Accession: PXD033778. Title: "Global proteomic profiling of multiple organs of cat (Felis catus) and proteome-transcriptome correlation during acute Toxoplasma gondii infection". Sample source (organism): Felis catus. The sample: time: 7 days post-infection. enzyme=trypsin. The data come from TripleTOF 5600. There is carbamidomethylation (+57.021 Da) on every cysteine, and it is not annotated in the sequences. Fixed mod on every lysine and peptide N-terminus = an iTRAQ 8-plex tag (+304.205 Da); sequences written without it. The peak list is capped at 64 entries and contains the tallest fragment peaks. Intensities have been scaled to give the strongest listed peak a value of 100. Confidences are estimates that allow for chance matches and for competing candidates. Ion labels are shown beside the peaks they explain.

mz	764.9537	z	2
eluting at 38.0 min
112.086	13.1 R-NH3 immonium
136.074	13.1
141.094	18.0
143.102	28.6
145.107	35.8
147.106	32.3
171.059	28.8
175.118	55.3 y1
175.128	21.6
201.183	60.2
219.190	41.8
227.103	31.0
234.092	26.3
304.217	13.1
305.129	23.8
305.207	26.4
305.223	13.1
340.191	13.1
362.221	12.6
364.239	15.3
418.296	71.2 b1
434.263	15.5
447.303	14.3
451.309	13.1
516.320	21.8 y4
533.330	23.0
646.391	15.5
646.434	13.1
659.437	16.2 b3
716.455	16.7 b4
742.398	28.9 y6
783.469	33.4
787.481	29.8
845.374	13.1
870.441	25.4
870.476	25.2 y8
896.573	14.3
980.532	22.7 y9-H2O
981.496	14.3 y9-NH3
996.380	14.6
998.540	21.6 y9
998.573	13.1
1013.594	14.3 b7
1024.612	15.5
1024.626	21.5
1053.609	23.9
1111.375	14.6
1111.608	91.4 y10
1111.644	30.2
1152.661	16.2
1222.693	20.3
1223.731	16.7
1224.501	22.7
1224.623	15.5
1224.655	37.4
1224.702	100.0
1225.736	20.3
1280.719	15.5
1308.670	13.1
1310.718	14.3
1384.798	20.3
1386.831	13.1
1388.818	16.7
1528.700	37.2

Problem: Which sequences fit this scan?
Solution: ILQGAPEILDR, very high

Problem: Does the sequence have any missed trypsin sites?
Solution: Zero.

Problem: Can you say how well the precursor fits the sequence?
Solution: Against the calculated m/z of 764.9536, the error is +0.1 ppm.